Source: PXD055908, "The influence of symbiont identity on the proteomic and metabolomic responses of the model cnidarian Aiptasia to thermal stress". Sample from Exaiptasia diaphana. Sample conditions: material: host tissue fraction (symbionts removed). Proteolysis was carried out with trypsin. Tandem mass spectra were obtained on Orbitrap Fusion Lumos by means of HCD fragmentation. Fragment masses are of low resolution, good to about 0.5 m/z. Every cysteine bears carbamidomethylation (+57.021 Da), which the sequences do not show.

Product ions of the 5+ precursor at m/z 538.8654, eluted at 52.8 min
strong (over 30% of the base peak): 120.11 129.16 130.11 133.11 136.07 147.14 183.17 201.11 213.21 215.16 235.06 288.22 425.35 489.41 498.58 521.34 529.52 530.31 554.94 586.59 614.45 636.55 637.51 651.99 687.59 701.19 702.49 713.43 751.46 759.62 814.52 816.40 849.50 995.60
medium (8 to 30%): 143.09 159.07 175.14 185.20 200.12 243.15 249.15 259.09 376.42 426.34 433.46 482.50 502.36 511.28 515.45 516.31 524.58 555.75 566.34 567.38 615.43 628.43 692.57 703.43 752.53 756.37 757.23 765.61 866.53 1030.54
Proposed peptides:
1. AQKPFEDMTIEEYLEDHPELKK (0.99)
PTMs: none
Elemental formula: C120H184N28O40S
Error: -1.5 ppm
Intensity explained: 28%
Backbone bonds with an ion: 9 of 21
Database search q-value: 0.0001
Protein: ATP synthase subunit d, mitochondrial (A0A913XA91)
Position in protein: 124-145
Stretches of unproven order: A1-Q2, K3-P4, F5-D7, M8-I10, E11-L14, P18-K21
Fragment annotation:
- immonium Y, 136.07
- y_1-18, 129.16
- y_5, 614.45
- immonium F, 120.11
- y_8, 995.60
- y_1, 147.14
- b_7, 816.40
- b_4, 425.35
- b_4(2+), 213.21
- y_6, 751.46
- y_12(2+), 765.61
- y_18(3+) or y_12-18(2+), 756.37
- y_6(2+), 376.42
- y_7, 866.53
- y_5+i, 615.43
- b_2, 200.12